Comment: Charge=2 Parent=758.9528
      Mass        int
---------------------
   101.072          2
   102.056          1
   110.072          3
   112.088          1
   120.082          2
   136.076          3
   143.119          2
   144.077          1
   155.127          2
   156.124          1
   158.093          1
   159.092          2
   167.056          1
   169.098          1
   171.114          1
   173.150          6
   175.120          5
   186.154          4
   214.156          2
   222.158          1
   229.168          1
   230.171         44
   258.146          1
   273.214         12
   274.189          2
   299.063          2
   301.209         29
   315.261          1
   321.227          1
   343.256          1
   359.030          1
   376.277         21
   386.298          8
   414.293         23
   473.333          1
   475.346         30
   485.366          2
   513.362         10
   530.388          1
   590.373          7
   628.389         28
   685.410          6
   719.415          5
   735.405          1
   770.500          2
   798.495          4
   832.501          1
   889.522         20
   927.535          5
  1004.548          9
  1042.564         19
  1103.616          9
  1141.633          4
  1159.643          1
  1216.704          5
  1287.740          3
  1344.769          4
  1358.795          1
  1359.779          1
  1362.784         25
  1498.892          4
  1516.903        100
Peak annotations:
ion	m/z
y1	376.28
y2	475.35
y3	590.37
y4	719.42
y5	832.50
y6	889.52
y7	1004.55
y8	1103.62
y9	1216.70
b1	301.21
b2	414.29
b3	513.36
b4	628.39
b5	685.41
b6	798.50
b7	927.54
b8	1042.56
b9	1141.63
a1	273.21
a2	386.30
a3	485.37
a6	770.50
parent	1516.90
GL-CO internal	143.12
GL internal	171.11
imm(E)	102.06
whole tag	230.17
Best match: [TMT6plex]-AIVDGLEDVK[TMT6plex]
Est. probability: 99%
Modified residues: a TMT 6/10/11-plex tag on the N-terminus and a TMT 6/10/11-plex tag on K10
Chemical formula: C62[13C]8H119N13[15N]2O21
Precursor mass error: -0.2 ppm
Share of listed intensity explained: 81%
Backbone bonds with an ion: 9 of 9
Precursor neutral mass: 1515.891 Da
Residues the ladder does not order: none

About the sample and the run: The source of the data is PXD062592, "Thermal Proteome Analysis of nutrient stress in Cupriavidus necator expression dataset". This sample is of Cupriavidus necator H16 origin. Experimental condition: strain: H16; material: cells. The proteins underwent trypsin digestion. Instrument for these spectra: Q Exactive. Processing: isotope clusters collapsed and converted to charge 1; other peaks left as measured.